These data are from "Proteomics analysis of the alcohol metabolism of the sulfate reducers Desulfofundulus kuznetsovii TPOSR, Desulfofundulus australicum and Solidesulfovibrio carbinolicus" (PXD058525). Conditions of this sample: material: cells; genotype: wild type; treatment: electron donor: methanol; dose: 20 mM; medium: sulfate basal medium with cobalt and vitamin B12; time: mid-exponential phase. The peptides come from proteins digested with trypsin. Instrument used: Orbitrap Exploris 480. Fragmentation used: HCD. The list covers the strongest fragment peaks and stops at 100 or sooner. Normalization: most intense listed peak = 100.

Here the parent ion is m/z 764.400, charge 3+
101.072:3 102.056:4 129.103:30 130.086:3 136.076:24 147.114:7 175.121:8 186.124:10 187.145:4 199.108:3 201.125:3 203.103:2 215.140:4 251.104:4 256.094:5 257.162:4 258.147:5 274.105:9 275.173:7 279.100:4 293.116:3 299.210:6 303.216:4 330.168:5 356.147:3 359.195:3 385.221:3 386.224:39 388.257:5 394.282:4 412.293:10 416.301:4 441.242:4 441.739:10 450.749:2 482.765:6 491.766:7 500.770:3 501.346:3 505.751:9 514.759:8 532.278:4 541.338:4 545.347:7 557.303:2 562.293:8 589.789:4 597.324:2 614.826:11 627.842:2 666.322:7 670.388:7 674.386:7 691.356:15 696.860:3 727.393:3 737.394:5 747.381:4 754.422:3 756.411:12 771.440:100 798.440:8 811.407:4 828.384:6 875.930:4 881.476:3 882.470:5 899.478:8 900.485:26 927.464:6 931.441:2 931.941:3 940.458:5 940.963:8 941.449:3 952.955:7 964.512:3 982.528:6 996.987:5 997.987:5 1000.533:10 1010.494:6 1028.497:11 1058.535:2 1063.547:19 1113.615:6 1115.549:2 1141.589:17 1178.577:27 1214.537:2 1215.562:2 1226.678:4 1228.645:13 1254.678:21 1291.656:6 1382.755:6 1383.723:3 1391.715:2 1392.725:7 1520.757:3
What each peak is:
175.121: y1 +R
303.216: y2 +K
416.301: y3 +I
545.347: y4 +E
674.386: y5 +E
771.440: y6 +P
386.224: y6 2+
900.485: y7 +E
450.749: y7 2+
1063.547: y8 +Y
532.278: y8 2+
1178.577: y9 +D
589.789: y9 2+
1291.656: y10 +L
1392.725: y11 +T
696.860: y11 2+
747.381: y12 2+ +T
811.407: y14 2+ +GA
875.930: y15 2+ +E
940.458: y16 2+ +E
996.987: y17 2+ +I
299.210: b3 +LGK
412.293: b4 +I
541.338: b5 +E
670.388: b6 +E
727.393: b7 +G
798.440: b8 +A
899.478: b9 +T
1000.533: b10 +T
500.770: b10 2+
1113.615: b11 +L
1228.645: b12 +D
614.826: b12 2+
1391.715: b13 +Y
1520.757: b14 +E
754.422: y6-NH3
931.441: y16-H2O 2+
931.941: y16-NH3 2+
394.282: b4-H2O
881.476: b9-H2O
882.470: b9-NH3
441.242: b9-H2O 2+
441.739: b9-NH3 2+
982.528: b10-H2O
491.766: b10-H2O 2+
186.124: GK internal
187.145: TL-CO internal
203.103: TT internal
215.140: TL internal
251.104: DY-CO internal
279.100: DY internal
293.116: YE internal
330.168: TLD internal
356.147: EPE internal
597.324: PEEIK internal
102.056: imm E
136.076: imm Y
940.963: y16 2+ iso1
Candidate sequences:
  LGKIEEGATTLDYEPEEIKR, probability 0.99
Bonds covered: 17 of 19 | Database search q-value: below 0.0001 | Protein match: Elongation factor G (C3Y92_19550, A0A4P6HPS9) | Protein positions: 38-57 | Observed mass: 2290.178 Da | Order not shown by the fragments: L1-K3
Likely interfering peptide: RLDENAEVTLLQK/2 at m/z 764.92, with y1 147.114, y2 275.173, b3 385.221, y3 388.257, y4 501.346, b7 828.384, b10 1141.589, b11 1254.678